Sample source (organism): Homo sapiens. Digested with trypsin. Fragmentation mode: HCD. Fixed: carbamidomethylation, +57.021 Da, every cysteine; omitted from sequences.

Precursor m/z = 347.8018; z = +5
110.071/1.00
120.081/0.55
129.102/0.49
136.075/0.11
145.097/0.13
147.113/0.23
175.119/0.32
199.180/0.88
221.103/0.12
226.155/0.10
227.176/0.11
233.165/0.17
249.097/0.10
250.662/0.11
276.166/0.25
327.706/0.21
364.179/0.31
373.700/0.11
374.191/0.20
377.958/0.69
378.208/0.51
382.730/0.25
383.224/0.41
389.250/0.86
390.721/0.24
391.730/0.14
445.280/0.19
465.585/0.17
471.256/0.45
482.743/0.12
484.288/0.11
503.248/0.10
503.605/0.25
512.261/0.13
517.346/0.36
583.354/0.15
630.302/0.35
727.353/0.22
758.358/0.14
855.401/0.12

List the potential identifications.
LIPQRVMDQHKLTR [confident]

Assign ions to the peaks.
110.071 immonium H
199.180 a2
389.250 y3
471.256 y11 3+
383.224 y6-NH3 2+
517.346 y4
175.119 y1
276.166 y2
382.730 y6-H2O 2+
503.605 y12 3+
727.353 int PQRVMD
327.706 y5 2+
391.730 y6 2+
250.662 y4-NH3 2+
227.176 b2

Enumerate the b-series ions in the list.
b2.

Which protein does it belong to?
Ezrin (EZR, P15311), residues 152 to 165.

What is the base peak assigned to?
The ion immonium H accounts for m/z 110.071: the immonium ion of histidine.

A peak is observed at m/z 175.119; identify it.
The peak at m/z 175.119 belongs to y1, i.e. the last residue (R), charge 1+.